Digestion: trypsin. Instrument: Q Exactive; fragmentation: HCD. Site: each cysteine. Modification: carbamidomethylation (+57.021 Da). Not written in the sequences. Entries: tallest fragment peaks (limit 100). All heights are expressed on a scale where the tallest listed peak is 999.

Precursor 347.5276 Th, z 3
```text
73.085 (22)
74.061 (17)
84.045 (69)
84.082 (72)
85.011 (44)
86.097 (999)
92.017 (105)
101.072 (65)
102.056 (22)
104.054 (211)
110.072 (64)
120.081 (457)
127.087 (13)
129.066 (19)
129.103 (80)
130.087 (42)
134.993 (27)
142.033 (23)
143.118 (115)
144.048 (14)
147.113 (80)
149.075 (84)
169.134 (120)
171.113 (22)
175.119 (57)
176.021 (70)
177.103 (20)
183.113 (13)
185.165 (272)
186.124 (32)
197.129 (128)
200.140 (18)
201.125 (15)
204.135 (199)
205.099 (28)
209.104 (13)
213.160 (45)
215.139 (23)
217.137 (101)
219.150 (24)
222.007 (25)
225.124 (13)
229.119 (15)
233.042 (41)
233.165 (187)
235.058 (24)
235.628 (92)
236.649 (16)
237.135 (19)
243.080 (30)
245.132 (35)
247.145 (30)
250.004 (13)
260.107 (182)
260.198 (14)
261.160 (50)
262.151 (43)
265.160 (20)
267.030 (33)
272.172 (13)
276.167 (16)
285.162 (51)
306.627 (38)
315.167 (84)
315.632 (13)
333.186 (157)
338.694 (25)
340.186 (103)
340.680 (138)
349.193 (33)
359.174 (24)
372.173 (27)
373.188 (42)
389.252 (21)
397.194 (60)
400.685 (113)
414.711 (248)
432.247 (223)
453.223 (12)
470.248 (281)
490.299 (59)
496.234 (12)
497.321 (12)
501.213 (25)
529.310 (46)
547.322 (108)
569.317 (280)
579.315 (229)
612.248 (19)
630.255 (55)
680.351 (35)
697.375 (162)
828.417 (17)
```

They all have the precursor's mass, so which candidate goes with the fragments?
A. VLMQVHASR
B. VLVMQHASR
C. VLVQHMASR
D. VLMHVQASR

Choice A, VLMQVHASR.

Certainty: 0.99
Peak assignments:
mz,ion
84.045,Q-NH3 immonium
86.097,L/I immonium
101.072,Q immonium
104.054,M immonium
110.072,H immonium
175.119,y1
185.165,a2
209.104,int. HA
213.160,b2
217.137,int. LM-CO
235.628,y4²⁺
237.135,int. VH
245.132,int. LM
260.107,int. MQ
262.151,y2
285.162,y5²⁺
333.186,y3
340.186,y6-H2O²⁺
340.680,y6-NH3²⁺
349.193,y6²⁺
359.174,int. MQV
373.188,int. LMQ
414.711,y7²⁺
453.223,y4-NH3
470.248,y4
496.234,int. MQVH
569.317,y5
680.351,y6-NH3
697.375,y6
828.417,y7